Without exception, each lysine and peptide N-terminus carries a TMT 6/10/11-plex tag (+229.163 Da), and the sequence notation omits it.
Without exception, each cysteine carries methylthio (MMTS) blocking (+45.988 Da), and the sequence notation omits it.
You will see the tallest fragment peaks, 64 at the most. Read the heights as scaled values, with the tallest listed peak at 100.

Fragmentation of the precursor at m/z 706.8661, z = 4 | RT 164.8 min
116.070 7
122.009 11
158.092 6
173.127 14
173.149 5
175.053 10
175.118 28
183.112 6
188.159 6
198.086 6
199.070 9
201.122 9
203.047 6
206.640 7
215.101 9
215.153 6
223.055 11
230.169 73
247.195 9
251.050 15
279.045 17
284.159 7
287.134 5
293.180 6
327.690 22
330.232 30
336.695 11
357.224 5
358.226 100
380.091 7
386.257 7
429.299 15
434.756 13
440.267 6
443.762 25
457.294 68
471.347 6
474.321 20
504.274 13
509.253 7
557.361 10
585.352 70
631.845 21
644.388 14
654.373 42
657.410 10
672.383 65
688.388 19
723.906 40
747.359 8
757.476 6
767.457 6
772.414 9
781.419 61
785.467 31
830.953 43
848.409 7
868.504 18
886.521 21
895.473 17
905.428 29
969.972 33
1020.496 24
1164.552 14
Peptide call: QVQSLTCEVDALKGTNESLER
Certainty: 0.99
Mods: only the fixed ones; Molecular formula: C112[13C]8H204N30[15N]2O41S2; Monoisotopic mass: 2823.4512 Da; Precursor error: -5.6 ppm; Intensity explained: 84%; Bonds covered: 17 of 20
What each peak is: 175.118 -> y1+ | 504.274 -> y4+ | 747.359 -> y6+ | 848.409 -> y7+ | 905.428 -> y8+ | 631.845 -> y9++ | 688.388 -> y10++ | 723.906 -> y11++ | 781.419 -> y12++ | 830.953 -> y13++ | 895.473 -> y14++ | 969.972 -> y15++ | 1020.496 -> y16++ | 358.226 -> b1+ | 457.294 -> b2+ | 585.352 -> b3+ | 672.383 -> b4+ | 785.467 -> b5+ | 886.521 -> b6+ | 1164.552 -> b8+ | 158.092 -> y1-NH3+ | 287.134 -> y2-NH3+ | 772.414 -> y12-H2O++ | 440.267 -> b2-NH3+ | 654.373 -> b4-H2O+ | 767.457 -> b5-H2O+ | 868.504 -> b6-H2O+ | 330.232 -> a1+ | 429.299 -> a2+ | 557.361 -> a3+ | 644.388 -> a4+ | 757.476 -> a5+ | 173.127 -> SL-CO internal | 183.112 -> SL-H2O internal | 201.122 -> SL internal | 215.101 -> VD internal | 223.055 -> TC-CO internal | 251.050 -> TC internal | 279.045 -> CE internal | 380.091 -> TCE internal | 471.347 -> LK internal | 657.410 -> DALK internal | 230.169 -> tag ion

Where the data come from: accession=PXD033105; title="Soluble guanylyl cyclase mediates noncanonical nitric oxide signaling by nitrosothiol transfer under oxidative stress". The study covers Mus musculus and Rattus norvegicus. Cleaved with trypsin. Spectrometer: Q Exactive HF.